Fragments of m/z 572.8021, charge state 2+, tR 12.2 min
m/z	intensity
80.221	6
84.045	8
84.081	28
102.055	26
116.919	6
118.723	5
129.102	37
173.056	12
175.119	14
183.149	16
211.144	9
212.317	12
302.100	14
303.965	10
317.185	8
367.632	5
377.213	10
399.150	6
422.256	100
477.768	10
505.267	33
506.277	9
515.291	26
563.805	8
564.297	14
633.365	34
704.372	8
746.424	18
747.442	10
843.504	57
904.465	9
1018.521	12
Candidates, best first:
#1 DGEPLKQTTR, 0.99
Mods: none | Mass error: +1.1 ppm | Matched intensity: 76% | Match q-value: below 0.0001 | Protein: Titin (Ttn, A2ASS6) | Position in protein: 26137-26146 | Protein's organism: Mus musculus | Residues whose order the peaks leave open: none
Annotation: 175.12 (y1), 377.21 (y3), 505.27 (y4), 633.37 (y5), 317.19 (y5^2), 843.50 (y7), 422.26 (y7^2), 515.29 (y9^2), 173.06 (b2), 302.10 (b3), 399.15 (b4), 477.77 (y8-H2O^2), 506.28 (y9-H2O^2), 563.81 (parent-H2O^2), 564.30 (parent-NH3^2), 183.15 (internal PL-CO), 211.14 (internal PL), 84.05 (immonium E-H2O), 84.08 (immonium K-NH3), 102.06 (immonium E)

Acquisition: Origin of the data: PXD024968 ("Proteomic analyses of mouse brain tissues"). The sample material stems from Mus musculus. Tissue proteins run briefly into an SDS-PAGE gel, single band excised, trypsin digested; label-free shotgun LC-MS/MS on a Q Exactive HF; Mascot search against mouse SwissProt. The protease used was trypsin. The measurements used Q Exactive HF as the mass spectrometer and HCD for fragmentation.